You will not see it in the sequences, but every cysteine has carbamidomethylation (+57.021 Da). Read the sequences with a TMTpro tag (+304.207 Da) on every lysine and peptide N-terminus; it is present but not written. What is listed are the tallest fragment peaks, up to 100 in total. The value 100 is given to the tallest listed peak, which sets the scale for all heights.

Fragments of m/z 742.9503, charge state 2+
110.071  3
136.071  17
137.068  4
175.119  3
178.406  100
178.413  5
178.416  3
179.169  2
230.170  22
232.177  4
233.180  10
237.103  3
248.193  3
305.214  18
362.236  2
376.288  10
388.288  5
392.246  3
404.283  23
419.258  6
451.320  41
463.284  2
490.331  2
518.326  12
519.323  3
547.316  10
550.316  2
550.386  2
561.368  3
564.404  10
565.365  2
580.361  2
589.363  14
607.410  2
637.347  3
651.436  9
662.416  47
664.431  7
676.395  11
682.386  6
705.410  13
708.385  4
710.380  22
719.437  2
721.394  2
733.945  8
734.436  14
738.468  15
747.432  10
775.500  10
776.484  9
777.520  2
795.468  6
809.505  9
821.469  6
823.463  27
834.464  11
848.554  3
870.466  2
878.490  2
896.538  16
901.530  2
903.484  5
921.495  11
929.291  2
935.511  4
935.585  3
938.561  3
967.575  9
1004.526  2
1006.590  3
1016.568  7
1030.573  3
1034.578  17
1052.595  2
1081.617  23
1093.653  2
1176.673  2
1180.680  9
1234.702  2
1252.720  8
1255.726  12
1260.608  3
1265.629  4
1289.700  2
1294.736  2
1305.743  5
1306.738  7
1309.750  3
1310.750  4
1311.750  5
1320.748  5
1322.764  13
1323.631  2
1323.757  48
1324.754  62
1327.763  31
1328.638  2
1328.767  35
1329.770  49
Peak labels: 451.320 is y1, 1081.617 is y8, 404.283 is b1, 305.214 is whole tag, 1034.578 is b8, 896.538 is y6, 738.468 is y4, 589.363 is b3, 734.436 is precursor-NH3++, 518.326 is b2, 921.495 is b7, 834.464 is b6, 676.395 is b4, 376.288 is a1, 747.432 is b5, 564.404 is y2, 651.436 is y3, 809.505 is y5, 967.575 is y7, 733.945 is precursor-H2O++, 1016.568 is b8-H2O, 903.484 is b7-H2O, 1006.590 is a8, 561.368 is a3, 719.437 is a5, 490.331 is a2
Ranked matches:
1. VNASASSLK, probability 99%
Precursor error: +0.3 ppm | Explained intensity: 30% | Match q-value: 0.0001 | Protein: Fascin (FSCN1, Q16658) | Measured neutral mass: 1483.886 Da | Residues whose order the peaks leave open: none

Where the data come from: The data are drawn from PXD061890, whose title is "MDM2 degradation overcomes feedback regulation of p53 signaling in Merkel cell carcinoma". The biological source of the sample is Homo sapiens. Protease: trypsin. Fragmentation by HCD; spectra measured on Orbitrap Fusion Lumos.